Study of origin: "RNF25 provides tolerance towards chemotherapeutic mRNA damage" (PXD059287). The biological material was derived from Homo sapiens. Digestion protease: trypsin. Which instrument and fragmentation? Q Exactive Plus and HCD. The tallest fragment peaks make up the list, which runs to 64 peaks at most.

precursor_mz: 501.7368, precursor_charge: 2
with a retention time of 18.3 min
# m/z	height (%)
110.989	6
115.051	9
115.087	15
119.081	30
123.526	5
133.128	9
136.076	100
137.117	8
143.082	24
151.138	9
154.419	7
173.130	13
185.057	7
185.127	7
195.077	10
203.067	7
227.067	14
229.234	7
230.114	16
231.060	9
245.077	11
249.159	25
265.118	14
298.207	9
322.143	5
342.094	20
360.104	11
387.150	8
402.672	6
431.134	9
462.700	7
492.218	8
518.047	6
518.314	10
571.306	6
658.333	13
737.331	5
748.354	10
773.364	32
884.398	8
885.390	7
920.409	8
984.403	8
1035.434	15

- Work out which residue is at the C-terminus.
  K, lysine.

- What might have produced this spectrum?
  TQDSEGSFK[+4.0251] (confidence 99%)

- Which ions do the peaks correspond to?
  151.138 = y1 | 298.207 = y2 | 571.306 = y5 | 658.333 = y6 | 773.364 = y7 | 230.114 = b2 | 133.128 = y1-18 | 884.398 = y8-17

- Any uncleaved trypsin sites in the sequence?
  Zero missed sites.

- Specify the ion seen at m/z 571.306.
  It is y5 at m/z 571.306: the last 5 residues (EGSFK), charge 1+.

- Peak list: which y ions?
  y1, y2, y5, y6 and y7.